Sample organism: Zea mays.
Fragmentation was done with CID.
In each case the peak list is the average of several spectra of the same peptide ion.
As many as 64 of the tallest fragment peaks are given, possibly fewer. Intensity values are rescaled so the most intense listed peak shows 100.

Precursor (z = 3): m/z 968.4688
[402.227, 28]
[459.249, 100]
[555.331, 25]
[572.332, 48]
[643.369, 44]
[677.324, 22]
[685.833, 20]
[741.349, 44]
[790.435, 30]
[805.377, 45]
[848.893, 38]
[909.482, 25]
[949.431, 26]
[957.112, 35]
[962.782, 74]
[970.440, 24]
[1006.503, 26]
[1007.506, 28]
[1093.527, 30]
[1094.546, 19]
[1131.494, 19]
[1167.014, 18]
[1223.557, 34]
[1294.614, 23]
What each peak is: 402.227 -> y(4); 459.249 -> y(5); 572.332 -> y(6); 643.369 -> y(7); 790.435 -> y(8); 1006.503 -> y(10); 1093.527 -> y(11); 1294.614 -> y(13); 555.331 -> b(4); 909.482 -> b(7); 677.324 -> b(11)(2+); 741.349 -> b(12)(2+); 805.377 -> b(13)(2+); 848.893 -> b(14)(2+); 949.431 -> b(16)(2+); 962.782 -> precursor-NH3(3+); 1007.506 -> y(10)+i; 1094.546 -> y(11)+i
Likeliest peptide: IWVRPEQSENNQQSNSSEFALGPASK (0.99)
Theoretical neutral mass: 2902.3846 Da; Intensity explained: 82%; Bond coverage: 13 of 25